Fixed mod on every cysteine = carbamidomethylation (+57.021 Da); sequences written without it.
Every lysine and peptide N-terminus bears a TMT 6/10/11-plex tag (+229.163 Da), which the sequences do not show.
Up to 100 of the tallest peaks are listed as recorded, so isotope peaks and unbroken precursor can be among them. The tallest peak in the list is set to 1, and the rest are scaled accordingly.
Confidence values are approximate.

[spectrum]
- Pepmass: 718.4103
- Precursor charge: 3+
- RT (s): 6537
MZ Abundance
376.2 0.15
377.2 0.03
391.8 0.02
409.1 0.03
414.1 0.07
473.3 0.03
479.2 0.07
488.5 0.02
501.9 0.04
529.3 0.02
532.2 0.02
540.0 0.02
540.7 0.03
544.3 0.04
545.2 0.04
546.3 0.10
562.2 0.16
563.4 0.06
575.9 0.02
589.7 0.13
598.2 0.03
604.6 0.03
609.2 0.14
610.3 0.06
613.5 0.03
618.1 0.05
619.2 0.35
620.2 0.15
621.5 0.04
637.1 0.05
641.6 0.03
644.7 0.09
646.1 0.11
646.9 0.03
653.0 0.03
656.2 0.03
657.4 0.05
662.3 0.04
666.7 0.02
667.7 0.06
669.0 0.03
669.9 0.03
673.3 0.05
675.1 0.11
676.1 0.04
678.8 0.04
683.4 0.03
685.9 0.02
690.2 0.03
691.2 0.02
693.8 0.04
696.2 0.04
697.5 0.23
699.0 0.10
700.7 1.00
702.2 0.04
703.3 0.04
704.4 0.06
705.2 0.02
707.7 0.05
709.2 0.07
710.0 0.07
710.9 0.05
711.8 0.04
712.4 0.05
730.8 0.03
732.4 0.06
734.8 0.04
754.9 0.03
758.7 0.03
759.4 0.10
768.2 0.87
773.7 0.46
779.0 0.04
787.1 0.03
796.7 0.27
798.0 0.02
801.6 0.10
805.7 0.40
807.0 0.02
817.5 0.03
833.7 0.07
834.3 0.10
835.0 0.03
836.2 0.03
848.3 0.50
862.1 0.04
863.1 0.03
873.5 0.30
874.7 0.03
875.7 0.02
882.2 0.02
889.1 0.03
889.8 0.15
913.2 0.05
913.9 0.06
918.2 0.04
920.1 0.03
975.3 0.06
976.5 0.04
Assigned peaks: y1 = 376.2, y1 isotope = 377.2, b9 2+ = 546.3, y2 = 562.2, y2 isotope = 563.4, b10 2+ = 589.7, b11-H2O 2+ = 609.2, y3 = 619.2, y3 isotope = 620.2, y10 2+ = 646.1, y4 = 732.4, b13 2+ = 768.2, b14 2+ = 796.7, b15 2+ = 889.8
Call: LTSALFSAASGWLGWK
Est. probability: 0.99
Could also be: none found
Modifications: only the fixed ones
Chemical formula: C97[13C]8H159N21[15N]2O25
Share of listed intensity explained: 30%
Bond coverage: 7 of 15
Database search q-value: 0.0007
Protein match: Rab3 GTPase-activating protein non-catalytic subunit (Rab3gap2, Q8BMG7)
Protein positions: 336-351
Taxon: Mus musculus
Precursor neutral mass: 2152.209 Da

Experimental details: Origin (species): Mus musculus. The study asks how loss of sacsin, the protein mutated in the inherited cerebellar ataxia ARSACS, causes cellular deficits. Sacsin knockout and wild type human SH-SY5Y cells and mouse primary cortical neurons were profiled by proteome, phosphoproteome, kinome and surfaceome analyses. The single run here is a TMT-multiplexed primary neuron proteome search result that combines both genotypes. Enzymatic digestion was performed using trypsin. Fragmented using CID. Fragment m/z values are accurate only to about 0.5.